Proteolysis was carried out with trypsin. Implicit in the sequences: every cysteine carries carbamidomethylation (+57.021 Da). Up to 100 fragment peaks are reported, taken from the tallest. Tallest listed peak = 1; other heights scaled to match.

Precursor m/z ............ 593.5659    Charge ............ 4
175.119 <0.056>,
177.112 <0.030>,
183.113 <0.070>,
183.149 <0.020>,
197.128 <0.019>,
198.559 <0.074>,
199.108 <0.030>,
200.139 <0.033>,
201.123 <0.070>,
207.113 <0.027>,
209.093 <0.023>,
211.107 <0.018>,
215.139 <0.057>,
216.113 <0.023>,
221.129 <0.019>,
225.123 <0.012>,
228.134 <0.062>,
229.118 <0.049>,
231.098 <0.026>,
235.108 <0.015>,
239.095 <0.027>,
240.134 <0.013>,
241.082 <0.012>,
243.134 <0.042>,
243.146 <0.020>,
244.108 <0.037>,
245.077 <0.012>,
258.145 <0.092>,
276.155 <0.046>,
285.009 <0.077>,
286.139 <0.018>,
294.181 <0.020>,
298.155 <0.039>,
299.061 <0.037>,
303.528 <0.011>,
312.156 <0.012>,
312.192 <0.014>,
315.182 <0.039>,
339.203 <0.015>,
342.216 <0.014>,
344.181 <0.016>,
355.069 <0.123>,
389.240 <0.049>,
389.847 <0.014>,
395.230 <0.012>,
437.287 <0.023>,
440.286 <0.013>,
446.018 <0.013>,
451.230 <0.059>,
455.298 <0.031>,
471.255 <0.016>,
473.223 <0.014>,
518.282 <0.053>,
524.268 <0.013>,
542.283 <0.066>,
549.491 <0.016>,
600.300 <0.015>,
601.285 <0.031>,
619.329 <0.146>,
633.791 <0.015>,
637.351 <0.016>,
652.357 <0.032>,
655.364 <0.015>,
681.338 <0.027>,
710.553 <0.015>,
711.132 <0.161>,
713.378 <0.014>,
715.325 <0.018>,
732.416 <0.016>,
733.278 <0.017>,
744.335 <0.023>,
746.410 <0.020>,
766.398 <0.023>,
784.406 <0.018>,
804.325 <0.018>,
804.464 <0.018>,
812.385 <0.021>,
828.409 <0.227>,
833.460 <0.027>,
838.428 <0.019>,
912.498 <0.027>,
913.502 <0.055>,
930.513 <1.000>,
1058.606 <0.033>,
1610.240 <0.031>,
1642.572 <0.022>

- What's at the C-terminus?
  Lysine, K.

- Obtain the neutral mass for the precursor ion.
  Computed: 2370.234 Da. Method: (m/z − 1.00728) × 4.

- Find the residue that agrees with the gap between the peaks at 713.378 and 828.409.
  They sit 115.031 apart, and that matches aspartate (D) (residue mass 115.027).

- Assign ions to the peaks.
  y2 at 276.155 | y3 at 389.240 | y4 at 518.282 | y5 at 619.329 | y6 at 732.416 | y7 at 833.460 | y8 at 930.513 | y9 at 1058.606 | b2 at 228.134 | b4 at 455.298 | b6 at 713.378 | b7 at 828.409 | b8++ at 471.255 | y2-H2O at 258.145 | y8-H2O at 912.498 | b2-NH3 at 211.107 | b3-NH3 at 339.203 | b4-H2O at 437.287 | a2 at 200.139 | internal TI-H2O at 197.128 | internal PT at 199.108 | internal VE-CO at 201.123 | internal TI at 215.139 | internal GW-CO at 216.113 | internal LE-H2O at 225.123 | internal VE at 229.118 | internal TE at 231.098 | internal LE at 243.134 | internal NK at 243.146 | internal GW at 244.108 | internal ED at 245.077 | internal PTI-H2O at 294.181 | internal PTI at 312.192 | internal WK at 315.182 | internal NKV at 342.216 | internal ITE at 344.181 | internal KPTI at 440.286 | internal TELE at 473.223 | internal PTITE at 542.283 | internal PTITEL at 655.364

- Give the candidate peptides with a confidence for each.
  LNKVEEDLEGWKPTITELEK - confident, 99%

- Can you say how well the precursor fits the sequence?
  The mass error is +1.1 ppm, as the calculated m/z is 593.5652.

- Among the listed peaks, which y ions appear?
  y2, y3, y4, y5, y6, y7, y8 and y9.

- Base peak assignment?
  m/z 930.513 represents y8, namely the last 8 residues (PTITELEK), charge 1+.

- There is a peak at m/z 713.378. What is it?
  m/z 713.378 = b6; the first 6 residues (LNKVEE), charge 1+.